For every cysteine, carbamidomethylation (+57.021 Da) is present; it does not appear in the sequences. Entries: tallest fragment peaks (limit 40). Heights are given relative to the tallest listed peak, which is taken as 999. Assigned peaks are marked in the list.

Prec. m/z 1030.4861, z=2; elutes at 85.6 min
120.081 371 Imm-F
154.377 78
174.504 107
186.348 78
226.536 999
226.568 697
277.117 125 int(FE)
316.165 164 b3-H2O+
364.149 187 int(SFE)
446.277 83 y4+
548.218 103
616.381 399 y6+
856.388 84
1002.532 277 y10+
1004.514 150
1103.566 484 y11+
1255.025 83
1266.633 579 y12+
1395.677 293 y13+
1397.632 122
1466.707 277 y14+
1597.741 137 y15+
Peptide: VSFEMAEYTGDVDGLGTLR (confidence 0.90)
Chemical formula: C89H138N22O32S; Share of listed intensity explained: 57%; Backbone bonds with an ion: 8 of 18; Measured neutral mass: 2058.958 Da; Order not fixed by the main ion series: V1-E4, G10-D13, G14-L15, G16-R19

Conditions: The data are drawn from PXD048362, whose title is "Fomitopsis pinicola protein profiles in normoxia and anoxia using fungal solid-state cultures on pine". The sample under study is from Fomitopsis pinicola. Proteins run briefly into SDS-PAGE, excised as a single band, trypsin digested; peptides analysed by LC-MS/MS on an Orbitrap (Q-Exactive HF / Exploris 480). Enzyme: trypsin. Measurements were performed with Orbitrap Exploris 480 as the instrument.